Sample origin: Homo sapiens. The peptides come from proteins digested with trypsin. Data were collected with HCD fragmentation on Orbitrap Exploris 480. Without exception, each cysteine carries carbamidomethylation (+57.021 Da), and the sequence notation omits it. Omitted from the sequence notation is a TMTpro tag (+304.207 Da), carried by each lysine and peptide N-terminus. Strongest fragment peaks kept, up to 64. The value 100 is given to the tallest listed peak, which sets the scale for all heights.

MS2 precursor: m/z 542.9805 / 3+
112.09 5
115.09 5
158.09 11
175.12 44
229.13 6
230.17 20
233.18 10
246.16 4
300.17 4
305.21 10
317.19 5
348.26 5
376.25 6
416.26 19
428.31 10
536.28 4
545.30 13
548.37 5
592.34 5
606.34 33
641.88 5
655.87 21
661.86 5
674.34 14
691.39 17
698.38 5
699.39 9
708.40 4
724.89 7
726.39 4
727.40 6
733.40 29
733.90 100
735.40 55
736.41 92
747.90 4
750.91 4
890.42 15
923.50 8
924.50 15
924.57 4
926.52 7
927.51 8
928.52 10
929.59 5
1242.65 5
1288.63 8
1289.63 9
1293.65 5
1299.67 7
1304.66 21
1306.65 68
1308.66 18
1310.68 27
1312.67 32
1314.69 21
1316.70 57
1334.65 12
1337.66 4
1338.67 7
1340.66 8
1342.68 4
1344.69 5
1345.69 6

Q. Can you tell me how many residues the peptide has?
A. 9 residues in total.

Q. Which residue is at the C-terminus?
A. Arginine, i.e. R.

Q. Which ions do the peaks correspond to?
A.
- R-NH3 immonium, 112.09
- y1-NH3, 158.09
- y1, 175.12
- y2-NH3, 229.13
- y2, 246.16
- y3-NH3, 300.17
- whole tag, 305.21
- y3, 317.19
- y4, 416.26
- y5, 545.30
- b5++, 606.34
- b6++, 655.87
- y6, 674.34
- b7++, 691.39
- y8, 890.42

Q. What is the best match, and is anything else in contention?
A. KSEEEVAAR
Confidence in the match: 0.99

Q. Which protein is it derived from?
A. Lactotransferrin (LTF, P02788), residues 352 to 360.

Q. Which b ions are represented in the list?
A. b5, b6 and b7.